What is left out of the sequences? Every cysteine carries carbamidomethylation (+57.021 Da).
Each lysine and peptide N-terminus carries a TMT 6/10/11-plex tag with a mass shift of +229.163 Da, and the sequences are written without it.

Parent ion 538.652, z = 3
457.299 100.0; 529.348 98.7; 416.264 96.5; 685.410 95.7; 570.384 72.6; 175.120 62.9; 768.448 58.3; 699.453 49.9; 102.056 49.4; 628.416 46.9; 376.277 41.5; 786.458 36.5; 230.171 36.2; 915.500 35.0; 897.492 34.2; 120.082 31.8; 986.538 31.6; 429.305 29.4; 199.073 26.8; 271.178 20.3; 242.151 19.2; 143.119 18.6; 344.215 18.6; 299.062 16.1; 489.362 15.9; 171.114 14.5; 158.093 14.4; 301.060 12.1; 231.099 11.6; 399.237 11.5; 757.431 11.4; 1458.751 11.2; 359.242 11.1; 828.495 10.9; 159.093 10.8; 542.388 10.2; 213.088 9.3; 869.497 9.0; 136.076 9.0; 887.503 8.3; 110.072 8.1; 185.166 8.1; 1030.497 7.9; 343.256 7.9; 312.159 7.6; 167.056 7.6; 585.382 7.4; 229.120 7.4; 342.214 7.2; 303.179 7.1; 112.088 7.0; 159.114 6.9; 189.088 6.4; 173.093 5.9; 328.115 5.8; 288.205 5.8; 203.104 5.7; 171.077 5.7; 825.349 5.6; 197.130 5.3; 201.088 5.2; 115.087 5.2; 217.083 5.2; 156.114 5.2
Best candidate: GGLIDTEAVIGALR (99%)
Theoretical neutral mass: 1612.9351 Da | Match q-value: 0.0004 | Protein's organism: Cupriavidus necator | Order taken from the database: G1-G2
What each peak is:
175.120  y1
288.205  y2
359.242  y3
416.264  y4
529.348  y5
628.416  y6
699.453  y7
828.495  y8
344.215  b2
457.299  b3
570.384  b4
685.410  b5
786.458  b6
915.500  b7
986.538  b8
158.093  y1-NH3
271.178  y2-NH3
342.214  y3-NH3
399.237  y4-NH3
768.448  b6-H2O
897.492  b7-H2O
429.305  a3
542.388  a4
887.503  a7
143.119  int(GL-CO)
171.114  int(GL)
173.093  int(EA-CO)
189.088  int(DT-CO)
199.073  int(DT-H2O)
201.088  int(EA)
203.104  int(TE-CO)
213.088  int(TE-H2O)
217.083  int(DT)
229.120  int(ID)
231.099  int(TE)
242.151  int(IGA)
102.056  Imm-E
112.088  Imm-R-NH3
230.171  whole tag

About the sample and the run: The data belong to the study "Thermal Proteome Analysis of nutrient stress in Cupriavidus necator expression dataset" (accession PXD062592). The sample was prepared from Cupriavidus necator H16. Sample conditions: strain: H16; material: cells. Digestion protease: trypsin. The mass spectrometer used for acquisition was Q Exactive. Multiply charged fragments may be listed at their singly charged m/z, since the data were charge-deconvoluted.